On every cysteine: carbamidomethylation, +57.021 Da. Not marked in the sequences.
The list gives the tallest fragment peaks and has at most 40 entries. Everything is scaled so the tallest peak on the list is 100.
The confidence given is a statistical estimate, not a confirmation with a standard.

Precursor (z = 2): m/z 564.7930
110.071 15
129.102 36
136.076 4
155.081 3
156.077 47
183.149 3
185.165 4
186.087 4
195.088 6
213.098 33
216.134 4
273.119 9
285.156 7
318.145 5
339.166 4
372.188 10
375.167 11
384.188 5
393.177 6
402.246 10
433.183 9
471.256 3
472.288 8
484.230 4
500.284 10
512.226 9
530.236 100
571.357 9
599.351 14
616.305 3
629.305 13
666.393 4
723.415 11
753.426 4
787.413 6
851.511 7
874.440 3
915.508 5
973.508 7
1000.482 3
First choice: KSGQVVPGYGH (confident)
Mods: none; Chemical formula: C50H77N15O15; Calculated mass: 1127.5724 Da; Precursor mass error: -0.8 ppm; Cleavages seen: 8 of 10; Species: Caenorhabditis elegans; Neutral mass: 1127.571 Da; Specificity: one end was not made by the enzyme; Residues the ladder does not order: G3-V5
Interpreted peaks: 110.071 -> imm. H, 136.076 -> imm. Y, 155.081 -> int PG, 156.077 -> y1, 186.087 -> int GQ, 195.088 -> y2-H2O, 213.098 -> y2, 216.134 -> b2, 273.119 -> int SGQ, 285.156 -> int GQV, 318.145 -> int PGY, 372.188 -> int SGQV, 375.167 -> int PGYG, 384.188 -> b4-NH3, 433.183 -> y4, 472.288 -> a5, 500.284 -> b5, 530.236 -> y5, 571.357 -> a6, 599.351 -> b6, 629.305 -> y6, 753.426 -> b8, 973.508 -> b10, 1000.482 -> y10

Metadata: The sample material stems from Caenorhabditis elegans. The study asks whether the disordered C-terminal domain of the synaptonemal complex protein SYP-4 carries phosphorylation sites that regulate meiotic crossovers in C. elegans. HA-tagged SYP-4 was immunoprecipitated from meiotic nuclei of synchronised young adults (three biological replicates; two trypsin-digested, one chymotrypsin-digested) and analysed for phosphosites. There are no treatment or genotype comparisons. Conditions of this sample: strain: syp-4::ha(ie29); gfp::cosa-1(meIs8); genotype: HA-tagged SYP-4, GFP-tagged COSA-1; material: meiotic nuclei from germline; time: young adult (48 hours after L1); medium: peptone-enriched nematode growth medium with E. coli OP50; treatment: bait: anti-HA antibody (SYP-4::HA); extract: anti-HA immunoprecipitation, in-gel digestion. Peptides were generated by digestion with chymotrypsin.